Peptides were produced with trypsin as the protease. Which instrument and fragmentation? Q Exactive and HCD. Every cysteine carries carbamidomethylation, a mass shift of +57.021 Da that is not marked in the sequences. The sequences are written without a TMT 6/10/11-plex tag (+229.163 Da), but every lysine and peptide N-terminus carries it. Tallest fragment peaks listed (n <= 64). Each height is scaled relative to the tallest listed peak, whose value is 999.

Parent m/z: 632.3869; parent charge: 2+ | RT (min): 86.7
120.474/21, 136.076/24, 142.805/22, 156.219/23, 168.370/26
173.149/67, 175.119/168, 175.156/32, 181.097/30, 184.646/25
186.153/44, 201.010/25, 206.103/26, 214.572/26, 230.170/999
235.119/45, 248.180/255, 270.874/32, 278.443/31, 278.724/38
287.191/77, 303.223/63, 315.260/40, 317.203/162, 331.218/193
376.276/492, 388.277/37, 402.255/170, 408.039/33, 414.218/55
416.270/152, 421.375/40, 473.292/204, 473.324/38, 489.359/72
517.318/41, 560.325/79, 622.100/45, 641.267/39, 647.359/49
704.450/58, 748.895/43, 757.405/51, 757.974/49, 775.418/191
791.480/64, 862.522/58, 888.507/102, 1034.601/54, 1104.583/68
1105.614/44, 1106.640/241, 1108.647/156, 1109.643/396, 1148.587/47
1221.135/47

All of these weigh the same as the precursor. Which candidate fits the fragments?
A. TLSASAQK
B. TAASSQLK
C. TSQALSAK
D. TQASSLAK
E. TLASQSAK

B, TAASSQLK.

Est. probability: 99%
Peak annotations:
  376.276 y1
  489.359 y2
  704.450 y4
  791.480 y5
  862.522 y6
  331.218 b1
  402.255 b2
  473.292 b3
  560.325 b4
  647.359 b5
  775.418 b6
  888.507 b7
  757.405 b6-18
  303.223 a1
  230.170 whole tag